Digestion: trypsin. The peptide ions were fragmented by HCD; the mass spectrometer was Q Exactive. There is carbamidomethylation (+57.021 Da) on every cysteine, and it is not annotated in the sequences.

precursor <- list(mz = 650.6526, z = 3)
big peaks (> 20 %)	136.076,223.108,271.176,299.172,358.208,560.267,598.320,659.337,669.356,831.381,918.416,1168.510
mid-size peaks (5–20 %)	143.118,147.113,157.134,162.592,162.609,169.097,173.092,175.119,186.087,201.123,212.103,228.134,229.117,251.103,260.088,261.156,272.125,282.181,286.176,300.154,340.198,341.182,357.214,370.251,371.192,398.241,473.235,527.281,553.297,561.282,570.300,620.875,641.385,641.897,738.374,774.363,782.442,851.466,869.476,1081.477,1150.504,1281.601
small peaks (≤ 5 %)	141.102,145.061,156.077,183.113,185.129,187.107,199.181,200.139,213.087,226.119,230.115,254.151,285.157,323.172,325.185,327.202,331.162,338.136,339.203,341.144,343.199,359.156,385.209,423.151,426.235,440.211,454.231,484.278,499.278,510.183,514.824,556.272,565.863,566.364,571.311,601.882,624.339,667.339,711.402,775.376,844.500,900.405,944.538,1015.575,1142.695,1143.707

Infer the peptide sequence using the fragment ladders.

A precursor at m/z 650.6526 with charge 3+ means a neutral mass of 1948.936 Da.

y series, C-terminal residue first, counted from water plus a proton (19.018):
y1 147.113: +128.095 = K
y2 261.156: +114.043 = N
y3 358.208: +97.052 = P
y4 473.235: +115.027 = D
y5 560.267: +87.032 = S
y6 659.337: +99.070 = V
y7 774.363: +115.026 = D
y8 831.381: +57.018 = G
y9 918.416: +87.035 = S
y10 1081.477: +163.061 = Y
y11 1168.510: +87.033 = S
y12 1281.601: +113.091 = L/I
Gap from the last y ion to MH+: 668.34 = residues left unassigned

b ions, from the N-terminus, starting at a proton (1.007):
b 186.087: +185.080 = possibly A + N, or G + Q (order not shown)
b 299.172: +113.085 = L/I
b 398.241: +99.069 = V
b 527.281: +129.040 = E
b 598.320: +71.039 = A
b 669.356: +71.036 = A
b 782.442: +113.086 = L/I
b 869.476: +87.034 = S

These steps get as far as {185.080}LVEAALSYSGDVSDPNK, leaving the gaps open. L = Leu or Ile.

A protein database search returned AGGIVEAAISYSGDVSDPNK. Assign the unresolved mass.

185.080 = AGG (calculated 185.080)
The whole peptide comes to 1948.938 Da, against 1948.936 measured.

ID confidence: high
Explained peaks:
imm. Y: 136.076
int SG: 145.061
y1: 147.113
int AI-28: 157.134
int VS-18: 169.097
int IS-18: 183.113
int AI: 185.129
b3: 186.087
int VS: 187.107
int IS: 201.123
int PN: 212.103
int DP: 213.087
int SY-28: 223.108
int GGI: 228.134
int VE: 229.117
int SY: 251.103
int SGD: 260.088
y2: 261.156
a4: 271.176
y5-17^2: 272.125
b4: 299.172
int VEA: 300.154
int GGIV: 327.202
int SYS: 338.136
y3-18: 340.198
y3-17: 341.182
int AAIS: 343.199
y3: 358.208
int SGDV: 359.156
int VEAA: 371.192
int EAAI: 385.209
b5: 398.241
int YSGD: 423.151
y4: 473.235
b6: 527.281
y5: 560.267
b7: 598.320
y6: 659.337
b8: 669.356
y7: 774.363
b9: 782.442
y8: 831.381
b10-18: 851.466
b10: 869.476
y9-18: 900.405
y9: 918.416
y10: 1081.477
y11-18: 1150.504
y11: 1168.510
y12: 1281.601